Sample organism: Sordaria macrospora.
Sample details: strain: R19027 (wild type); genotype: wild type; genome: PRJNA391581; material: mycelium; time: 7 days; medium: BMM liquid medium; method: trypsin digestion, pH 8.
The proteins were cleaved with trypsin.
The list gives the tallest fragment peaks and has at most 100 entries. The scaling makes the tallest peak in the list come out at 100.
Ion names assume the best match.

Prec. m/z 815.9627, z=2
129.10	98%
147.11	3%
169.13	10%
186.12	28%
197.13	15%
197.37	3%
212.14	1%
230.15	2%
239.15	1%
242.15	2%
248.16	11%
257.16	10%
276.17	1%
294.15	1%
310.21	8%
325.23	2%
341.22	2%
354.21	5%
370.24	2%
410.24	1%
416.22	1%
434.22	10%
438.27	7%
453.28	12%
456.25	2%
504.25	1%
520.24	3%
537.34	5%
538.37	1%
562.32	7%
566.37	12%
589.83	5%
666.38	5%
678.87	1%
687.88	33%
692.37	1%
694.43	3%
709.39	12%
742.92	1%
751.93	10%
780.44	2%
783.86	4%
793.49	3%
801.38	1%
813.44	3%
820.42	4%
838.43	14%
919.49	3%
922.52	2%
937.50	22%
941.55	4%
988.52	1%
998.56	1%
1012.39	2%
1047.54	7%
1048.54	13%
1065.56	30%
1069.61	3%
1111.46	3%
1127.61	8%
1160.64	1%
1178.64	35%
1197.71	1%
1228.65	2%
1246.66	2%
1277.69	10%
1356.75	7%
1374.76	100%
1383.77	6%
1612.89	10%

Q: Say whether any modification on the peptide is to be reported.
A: No, none.

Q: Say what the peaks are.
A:
y1 147.11
y2 248.16
y4 434.22
y5 562.32
y6 709.39
y7 838.43
y8 937.50
y9 1065.56
y10 1178.64
y10(2+) 589.83
y11 1277.69
y12 1374.76
y12(2+) 687.88
y13(2+) 751.93
y14(2+) 780.44
b3 257.16
b4 354.21
b5 453.28
b6 566.37
b7 694.43
b8 793.49
b9 922.52
b10 1069.61
b11 1197.71
b13 1383.77
b14(2+) 742.92
y1-H2O 129.10
y2-H2O 230.15
y4-H2O 416.22
y6-NH3 692.37
y7-H2O 820.42
y8-H2O 919.49
y9-H2O 1047.54
y9-NH3 1048.54
y10-H2O 1160.64
y12-H2O 1356.75
y12-H2O(2+) 678.87
b3-H2O 239.15
a6 538.37
int. PV-CO 169.13
int. GK 186.12
int. PV 197.13
int. IQ 242.15
int. FK 276.17
int. PVI 310.21
int. VIQ 341.22
int. PVIQV 537.34
int. PVIQVE 666.38

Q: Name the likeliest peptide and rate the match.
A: AGKPVIQVEFKGETK (99%)

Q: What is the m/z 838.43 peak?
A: You are looking at y7 at m/z 838.43, which corresponds to the last 7 residues (EFKGETK), charge 1+.

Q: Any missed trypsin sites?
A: missed=1; after K11.

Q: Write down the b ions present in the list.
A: b3, b4, b5, b6, b7, b8, b9, b10, b11, b13 and b14.